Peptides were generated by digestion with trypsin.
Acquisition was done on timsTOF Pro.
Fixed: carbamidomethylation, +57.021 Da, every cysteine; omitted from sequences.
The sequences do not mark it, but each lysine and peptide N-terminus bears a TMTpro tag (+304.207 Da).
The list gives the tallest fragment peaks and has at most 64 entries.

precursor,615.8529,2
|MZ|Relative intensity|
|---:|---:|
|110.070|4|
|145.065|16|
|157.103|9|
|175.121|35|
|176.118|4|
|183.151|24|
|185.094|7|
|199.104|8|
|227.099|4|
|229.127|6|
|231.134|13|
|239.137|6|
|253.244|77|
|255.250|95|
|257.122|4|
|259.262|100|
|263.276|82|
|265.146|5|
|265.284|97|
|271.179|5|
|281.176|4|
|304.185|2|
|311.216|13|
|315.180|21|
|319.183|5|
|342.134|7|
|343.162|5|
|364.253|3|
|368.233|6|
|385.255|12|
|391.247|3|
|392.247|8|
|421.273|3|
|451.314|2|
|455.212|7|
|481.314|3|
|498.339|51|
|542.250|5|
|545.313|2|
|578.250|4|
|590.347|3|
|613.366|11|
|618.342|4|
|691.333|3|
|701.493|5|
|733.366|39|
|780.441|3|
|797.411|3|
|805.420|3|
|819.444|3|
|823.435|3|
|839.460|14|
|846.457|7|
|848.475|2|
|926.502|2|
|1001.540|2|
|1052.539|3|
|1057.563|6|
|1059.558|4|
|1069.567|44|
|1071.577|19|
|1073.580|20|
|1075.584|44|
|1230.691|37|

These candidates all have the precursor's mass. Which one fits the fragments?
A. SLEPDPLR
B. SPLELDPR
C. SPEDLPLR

Option C, SPEDLPLR.

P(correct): 99%
Peak annotations: {"175.121": "y1", "271.179": "y2-17", "364.253": "a1", "368.233": "y3-17", "385.255": "y3", "392.247": "b1", "481.314": "y4-17", "498.339": "y4", "590.347": "a3", "613.366": "y5", "618.342": "b3", "733.366": "b4", "839.460": "y7", "846.457": "b5"}